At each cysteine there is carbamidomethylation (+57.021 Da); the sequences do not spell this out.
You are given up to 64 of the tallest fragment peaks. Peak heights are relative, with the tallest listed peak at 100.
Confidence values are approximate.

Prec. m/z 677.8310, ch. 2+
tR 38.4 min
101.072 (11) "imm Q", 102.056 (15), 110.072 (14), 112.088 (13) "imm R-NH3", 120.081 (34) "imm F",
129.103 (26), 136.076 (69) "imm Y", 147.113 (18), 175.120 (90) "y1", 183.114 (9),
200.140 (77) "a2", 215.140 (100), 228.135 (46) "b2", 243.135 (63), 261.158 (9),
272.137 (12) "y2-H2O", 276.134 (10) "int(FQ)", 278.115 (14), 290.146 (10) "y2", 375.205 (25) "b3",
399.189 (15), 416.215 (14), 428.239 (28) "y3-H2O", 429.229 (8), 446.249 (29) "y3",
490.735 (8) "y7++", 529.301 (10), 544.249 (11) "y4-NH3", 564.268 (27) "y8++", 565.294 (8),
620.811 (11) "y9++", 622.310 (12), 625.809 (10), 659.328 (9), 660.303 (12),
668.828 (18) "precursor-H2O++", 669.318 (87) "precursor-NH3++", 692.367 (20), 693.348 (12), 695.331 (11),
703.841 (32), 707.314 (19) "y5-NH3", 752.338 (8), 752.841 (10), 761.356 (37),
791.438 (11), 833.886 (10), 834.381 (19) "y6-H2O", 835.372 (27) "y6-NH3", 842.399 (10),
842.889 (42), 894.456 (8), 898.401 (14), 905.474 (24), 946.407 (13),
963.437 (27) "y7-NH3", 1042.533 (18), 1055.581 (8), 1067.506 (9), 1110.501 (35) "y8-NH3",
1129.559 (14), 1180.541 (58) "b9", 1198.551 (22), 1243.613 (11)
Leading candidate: NLFQQYDRDR [0.99]
Error: +3.6 ppm
Matched intensity: 53%
Organism: Homo sapiens
Residues the ladder does not order: Q4-D7

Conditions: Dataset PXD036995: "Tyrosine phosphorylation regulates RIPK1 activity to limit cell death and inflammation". The sample analysed here came from Homo sapiens. Recorded for this sample: strain: HEK293T; material: cells; genotype: overexpression of Flag-tagged human RIPK1; treatment: anti-Flag pull-down of Flag-RIPK1; extract: anti-Flag immunoprecipitate, in-gel tryptic digest. Cleavage enzyme: trypsin. These are HCD spectra acquired on Orbitrap Fusion.